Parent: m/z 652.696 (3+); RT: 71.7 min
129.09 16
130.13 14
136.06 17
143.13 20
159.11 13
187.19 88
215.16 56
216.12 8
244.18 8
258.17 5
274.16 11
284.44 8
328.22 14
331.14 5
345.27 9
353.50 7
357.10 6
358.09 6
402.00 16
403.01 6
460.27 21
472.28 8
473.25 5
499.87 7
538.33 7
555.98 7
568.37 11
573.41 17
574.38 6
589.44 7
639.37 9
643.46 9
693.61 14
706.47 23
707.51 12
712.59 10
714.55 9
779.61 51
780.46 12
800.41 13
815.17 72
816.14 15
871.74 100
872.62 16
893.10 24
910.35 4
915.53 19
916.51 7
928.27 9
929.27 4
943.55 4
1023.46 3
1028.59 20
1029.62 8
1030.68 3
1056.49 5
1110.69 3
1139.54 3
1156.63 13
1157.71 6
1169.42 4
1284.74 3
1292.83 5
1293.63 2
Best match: TLLAGDTQKLDNLLGEVR
Match probability: 0.99
Bonds covered: 11 of 17 | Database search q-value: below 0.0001 | Protein match: Microtubule-actin cross-linking factor 1, isoforms 6/7 (Macf1, Q69ZZ9) | Organism: Mus musculus | Measured neutral mass: 1955.066 Da | Order not fixed by the main ion series: G5-D6, Q8-K9, D11-L13, G15-E16, V17-R18
Explained peaks: a2 (187.19) | b2 (215.16) | y2 (274.16) | b3 (328.22) | y4 (460.27) | y5 (573.41) | y5 M+1 (574.38) | y12++ (693.61) | y14++ (779.61) | b8 or y7 (800.41) | y15++ (815.17) | y16++ (871.74) | y8 (915.53) | y8 M+1 (916.51) | y17++ (928.27) | y9 (1028.59) | y9 M+1 (1029.62) | b11 or y10 (1156.63) | y11 (1284.74)

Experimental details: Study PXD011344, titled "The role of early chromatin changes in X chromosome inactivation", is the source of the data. Source species: Mus musculus. Proteins were cut into peptides with trypsin. The instrument was Orbitrap Fusion, and the fragmentation method was HCD. The fragment scans are low resolution (about ±0.5 m/z).